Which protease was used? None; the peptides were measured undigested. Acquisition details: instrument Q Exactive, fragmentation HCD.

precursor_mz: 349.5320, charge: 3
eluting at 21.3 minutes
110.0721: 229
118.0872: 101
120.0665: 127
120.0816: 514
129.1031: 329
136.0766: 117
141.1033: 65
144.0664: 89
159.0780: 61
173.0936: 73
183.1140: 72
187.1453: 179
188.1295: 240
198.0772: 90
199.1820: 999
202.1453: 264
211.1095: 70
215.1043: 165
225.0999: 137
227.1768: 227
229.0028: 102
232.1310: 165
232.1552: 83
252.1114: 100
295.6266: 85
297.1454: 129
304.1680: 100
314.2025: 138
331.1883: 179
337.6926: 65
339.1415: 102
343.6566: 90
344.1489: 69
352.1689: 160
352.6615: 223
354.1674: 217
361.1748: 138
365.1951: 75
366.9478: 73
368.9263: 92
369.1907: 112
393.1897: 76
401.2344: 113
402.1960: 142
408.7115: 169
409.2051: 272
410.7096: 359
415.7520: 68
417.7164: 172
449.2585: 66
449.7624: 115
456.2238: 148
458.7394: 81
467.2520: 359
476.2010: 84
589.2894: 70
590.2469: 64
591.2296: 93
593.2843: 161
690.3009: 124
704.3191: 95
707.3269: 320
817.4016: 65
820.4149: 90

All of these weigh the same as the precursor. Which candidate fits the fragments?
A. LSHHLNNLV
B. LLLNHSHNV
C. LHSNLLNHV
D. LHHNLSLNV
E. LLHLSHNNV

B, namely LLLNHSHNV.

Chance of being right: 99%
Marked peaks: y_1 (118.0872), y_2 (232.1310), y_3 (369.1907), y_4 (456.2238), y_5 (593.2843), y_5++ (297.1454), y_6 (707.3269), y_6++ (354.1674), y_7 (820.4149), y_7++ (410.7096), y_8++ (467.2520), b_2 (227.1768), y_2-NH3 (215.1043), y_6-NH3 (690.3009), y_7-NH3++ (402.1960), y_8-NH3++ (458.7394), b_6-NH3++ (331.1883), a_2 (199.1820), internal-HS (225.0999), internal-NH (252.1114), internal-NHS (339.1415), internal-LNH (365.1951), internal-NHSH (476.2010), H immonium (110.0721)